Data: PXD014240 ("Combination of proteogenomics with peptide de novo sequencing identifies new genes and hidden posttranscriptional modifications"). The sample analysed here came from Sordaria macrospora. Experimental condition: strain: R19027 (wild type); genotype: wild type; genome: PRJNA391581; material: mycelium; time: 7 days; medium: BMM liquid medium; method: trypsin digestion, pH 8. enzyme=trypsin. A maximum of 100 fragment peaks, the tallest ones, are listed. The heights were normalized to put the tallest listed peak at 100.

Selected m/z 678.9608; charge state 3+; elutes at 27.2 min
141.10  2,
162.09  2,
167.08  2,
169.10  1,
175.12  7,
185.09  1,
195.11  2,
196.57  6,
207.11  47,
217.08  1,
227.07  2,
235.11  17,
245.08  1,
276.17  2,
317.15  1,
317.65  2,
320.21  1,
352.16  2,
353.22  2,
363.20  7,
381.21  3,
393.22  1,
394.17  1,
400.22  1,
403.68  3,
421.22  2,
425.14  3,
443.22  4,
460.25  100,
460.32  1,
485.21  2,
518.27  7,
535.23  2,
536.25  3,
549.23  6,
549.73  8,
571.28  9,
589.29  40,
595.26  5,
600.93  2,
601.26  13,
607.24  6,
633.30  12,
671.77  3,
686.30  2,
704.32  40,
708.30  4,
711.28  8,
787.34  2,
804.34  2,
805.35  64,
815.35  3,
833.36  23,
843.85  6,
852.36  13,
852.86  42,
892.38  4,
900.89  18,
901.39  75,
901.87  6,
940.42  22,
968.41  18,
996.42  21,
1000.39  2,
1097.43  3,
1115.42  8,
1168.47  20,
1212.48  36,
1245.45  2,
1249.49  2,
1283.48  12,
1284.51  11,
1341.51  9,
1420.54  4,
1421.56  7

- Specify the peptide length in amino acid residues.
  18 amino acid residues.

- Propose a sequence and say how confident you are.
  {"YAPPSVHDGDYEDEPSTR": "very high, 99%"}

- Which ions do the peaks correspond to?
  141.10 int. AP-CO, 167.08 int. PS-H2O, 169.10 int. AP, 175.12 y1+, 185.09 int. PS, 195.11 int. PP, 207.11 a2+, 217.08 int. ED-CO, 227.07 int. ED-H2O, 235.11 b2+, 245.08 int. ED, 276.17 y2+, 352.16 int. VHD, 363.20 y3+, 381.21 int. PPSV, 421.22 int. PSVH, 425.14 int. HDGD, 443.22 y4-NH3+, 460.25 y4+, 518.27 int. PPSVH, 536.25 int. PSVHD, 571.28 y5-H2O+, 589.29 y5+, 600.93 y16+++, 633.30 int. PPSVHD, 686.30 y6-H2O+, 704.32 y6+, 815.35 y7-H2O+, 833.36 y7+, 843.85 y15-NH3++, 852.36 y15++, 892.38 y16-NH3++, 900.89 y16++, 996.42 y8+, 1168.47 y10+